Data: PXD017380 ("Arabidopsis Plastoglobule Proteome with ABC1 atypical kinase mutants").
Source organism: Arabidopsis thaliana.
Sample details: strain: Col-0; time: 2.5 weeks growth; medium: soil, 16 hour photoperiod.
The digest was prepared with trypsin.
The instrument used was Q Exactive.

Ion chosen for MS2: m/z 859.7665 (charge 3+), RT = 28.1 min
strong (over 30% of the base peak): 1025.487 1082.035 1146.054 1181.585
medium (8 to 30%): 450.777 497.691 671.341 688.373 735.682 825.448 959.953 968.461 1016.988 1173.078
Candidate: SKAQINATFNRYQDDHGEEILK
Probability: 90%
Calculated mass: 2576.2619 Da; Share of listed intensity explained: 85%; Bonds covered: 6 of 21; Order not fixed by the main ion series: S1-K2, A7-D15, H16-K22
Labelled peaks: 825.448 [y7+], 959.953 [y16-NH3++], 968.461 [y16++], 1016.988 [y17-NH3++], 1025.487 [y17++], 1082.035 [y18++], 1146.054 [y19++], 1173.078 [y20-NH3++], 1181.585 [y20++]